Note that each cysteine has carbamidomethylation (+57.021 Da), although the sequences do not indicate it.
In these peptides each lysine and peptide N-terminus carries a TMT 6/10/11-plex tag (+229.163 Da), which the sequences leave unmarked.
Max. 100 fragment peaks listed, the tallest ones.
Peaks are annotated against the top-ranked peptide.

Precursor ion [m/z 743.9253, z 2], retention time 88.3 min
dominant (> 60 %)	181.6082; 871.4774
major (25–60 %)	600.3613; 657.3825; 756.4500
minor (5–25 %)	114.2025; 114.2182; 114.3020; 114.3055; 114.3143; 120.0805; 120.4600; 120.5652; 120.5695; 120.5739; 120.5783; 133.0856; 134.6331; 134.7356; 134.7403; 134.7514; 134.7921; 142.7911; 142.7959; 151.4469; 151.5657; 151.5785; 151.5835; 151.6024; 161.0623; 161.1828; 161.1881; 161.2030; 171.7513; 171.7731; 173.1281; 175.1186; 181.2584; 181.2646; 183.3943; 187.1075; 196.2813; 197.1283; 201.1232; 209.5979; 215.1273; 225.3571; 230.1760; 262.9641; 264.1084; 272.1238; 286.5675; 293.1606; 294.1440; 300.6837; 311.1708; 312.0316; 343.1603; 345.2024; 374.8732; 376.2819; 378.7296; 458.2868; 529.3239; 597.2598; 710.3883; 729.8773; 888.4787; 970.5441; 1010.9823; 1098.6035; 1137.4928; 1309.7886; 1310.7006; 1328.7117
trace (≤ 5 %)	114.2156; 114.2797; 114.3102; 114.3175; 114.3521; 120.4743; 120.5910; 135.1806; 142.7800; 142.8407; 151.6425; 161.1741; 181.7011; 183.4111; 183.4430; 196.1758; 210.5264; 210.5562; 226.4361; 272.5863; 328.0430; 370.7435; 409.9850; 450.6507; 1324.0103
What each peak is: 345.2024 [b1] | 458.2868 [b2] | 529.3239 [b3] | 600.3613 [b4] | 657.3825 [b5] | 756.4500 [b6] | 871.4774 [b7] | 970.5441 [b8] | 1098.6035 [b9]
Suggested sequence: DLAAGVDVQISLG (99%)
PTMs: only the fixed ones
Elemental formula: C62[13C]4H112N15[15N]O22
Monoisotopic mass: 1485.8242 Da
Mass error: +8.0 ppm
Intensity explained: 28%
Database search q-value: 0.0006
Neutral mass: 1485.836 Da
Specificity: one end was not made by the enzyme
Order not shown by the fragments: I10-G13

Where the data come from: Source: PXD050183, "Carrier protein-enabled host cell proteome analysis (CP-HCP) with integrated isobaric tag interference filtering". The sample was taken from Escherichia coli. Experimental condition: strain: DH5-alpha; material: cell lysate digest; medium: LB broth. Digestion of the proteins employed trypsin. These are HCD spectra acquired on Orbitrap Fusion.